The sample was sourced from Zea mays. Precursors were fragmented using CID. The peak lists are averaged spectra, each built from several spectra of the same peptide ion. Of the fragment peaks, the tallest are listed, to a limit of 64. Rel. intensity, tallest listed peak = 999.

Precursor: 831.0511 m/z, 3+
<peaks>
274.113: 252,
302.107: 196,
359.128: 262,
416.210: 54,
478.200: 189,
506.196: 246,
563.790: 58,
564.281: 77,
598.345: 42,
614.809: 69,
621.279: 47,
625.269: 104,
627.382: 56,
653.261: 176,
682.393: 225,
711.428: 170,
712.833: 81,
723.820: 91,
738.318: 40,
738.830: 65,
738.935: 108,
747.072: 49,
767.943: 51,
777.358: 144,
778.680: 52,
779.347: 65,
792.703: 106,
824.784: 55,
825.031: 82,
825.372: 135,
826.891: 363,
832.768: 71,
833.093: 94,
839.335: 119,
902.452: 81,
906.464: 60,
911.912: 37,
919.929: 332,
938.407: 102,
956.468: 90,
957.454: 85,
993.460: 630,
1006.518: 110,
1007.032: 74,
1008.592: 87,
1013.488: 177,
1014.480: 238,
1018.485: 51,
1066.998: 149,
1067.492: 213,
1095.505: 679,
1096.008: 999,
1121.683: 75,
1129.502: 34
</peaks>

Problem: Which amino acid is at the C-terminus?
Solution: It is lysine (K).

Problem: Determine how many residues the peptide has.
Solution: 21 residues long.

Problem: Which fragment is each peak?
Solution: {"y19^2+ isotope": 1096.008, "y19^2+": 1095.505, "y17^2+": 993.460, "y15^2+": 826.891, "y16^2+": 919.929, "b3": 359.128, "a2": 274.113, "b4": 506.196, "y18^2+ isotope": 1067.492, "b2": 302.107, "a4": 478.200, "b5": 653.261, "y18^2+": 1066.998, "y14^2+": 777.358, "p-NH3^3+": 825.372, "b6": 839.335, "y20^3+": 792.703, "a5": 625.269, "b7": 938.407, "p-H2O^3+": 825.031, "y13^2+": 712.833, "y8": 902.452, "y7^2+": 416.210, "y5": 621.279}

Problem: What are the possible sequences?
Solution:
* DWGFFWVENHGVDAPLMDEVK: near certain